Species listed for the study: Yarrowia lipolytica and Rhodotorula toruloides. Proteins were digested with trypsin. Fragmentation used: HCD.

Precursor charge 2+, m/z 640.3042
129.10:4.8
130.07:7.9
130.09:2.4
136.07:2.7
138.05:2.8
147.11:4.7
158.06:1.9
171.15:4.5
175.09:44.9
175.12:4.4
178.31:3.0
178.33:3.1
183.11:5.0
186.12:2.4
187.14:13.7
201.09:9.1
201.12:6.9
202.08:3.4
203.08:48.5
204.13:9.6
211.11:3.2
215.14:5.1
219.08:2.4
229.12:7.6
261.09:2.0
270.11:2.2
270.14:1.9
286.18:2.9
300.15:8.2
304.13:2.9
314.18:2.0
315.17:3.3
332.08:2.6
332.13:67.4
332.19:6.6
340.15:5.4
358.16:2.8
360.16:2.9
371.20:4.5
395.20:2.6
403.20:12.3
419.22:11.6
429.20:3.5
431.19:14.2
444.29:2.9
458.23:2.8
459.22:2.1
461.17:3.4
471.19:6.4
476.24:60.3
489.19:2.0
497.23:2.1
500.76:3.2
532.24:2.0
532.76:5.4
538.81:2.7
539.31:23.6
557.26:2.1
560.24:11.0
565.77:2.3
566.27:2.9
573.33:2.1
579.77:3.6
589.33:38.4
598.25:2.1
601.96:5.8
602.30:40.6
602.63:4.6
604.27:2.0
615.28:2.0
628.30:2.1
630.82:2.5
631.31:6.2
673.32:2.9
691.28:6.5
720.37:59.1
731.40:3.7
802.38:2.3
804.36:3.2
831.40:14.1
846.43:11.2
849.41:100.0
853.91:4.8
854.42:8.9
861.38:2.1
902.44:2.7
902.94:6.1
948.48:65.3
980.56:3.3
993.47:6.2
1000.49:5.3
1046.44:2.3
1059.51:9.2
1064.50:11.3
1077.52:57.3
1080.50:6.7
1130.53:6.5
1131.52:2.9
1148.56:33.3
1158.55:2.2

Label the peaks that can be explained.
[(147.11, "y1"), (204.13, "y2"), (332.19, "y3"), (419.22, "y4"), (476.24, "y5"), (589.33, "y6"), (720.37, "y7"), (849.41, "y8"), (948.48, "y9"), (1077.52, "y10"), (1148.56, "y11"), (203.08, "b2"), (332.13, "b3"), (431.19, "b4"), (560.24, "b5"), (691.28, "b6"), (804.36, "b7"), (861.38, "b8"), (129.10, "y1-18"), (130.09, "y1-17"), (186.12, "y2-18"), (314.18, "y3-18"), (315.17, "y3-17"), (458.23, "y5-18"), (459.22, "y5-17"), (831.40, "y8-18"), (1059.51, "y10-18"), (565.77, "y11-18^2+"), (566.27, "y11-17^2+"), (175.09, "a2"), (304.13, "a3"), (403.20, "a4"), (201.09, "int(AE)"), (201.12, "int(EV-28)"), (211.11, "int(EV-18)"), (229.12, "int(EV)"), (261.09, "int(EM)"), (300.15, "int(AEV)"), (340.15, "int(EVE-18)"), (358.16, "int(EVE)"), (360.16, "int(VEM)"), (429.20, "int(AEVE)")]

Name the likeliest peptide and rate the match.
MAEVEMLGSQGK [99%]

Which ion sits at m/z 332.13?
m/z 332.13 = b3; the first 3 residues (MAE), charge 1+.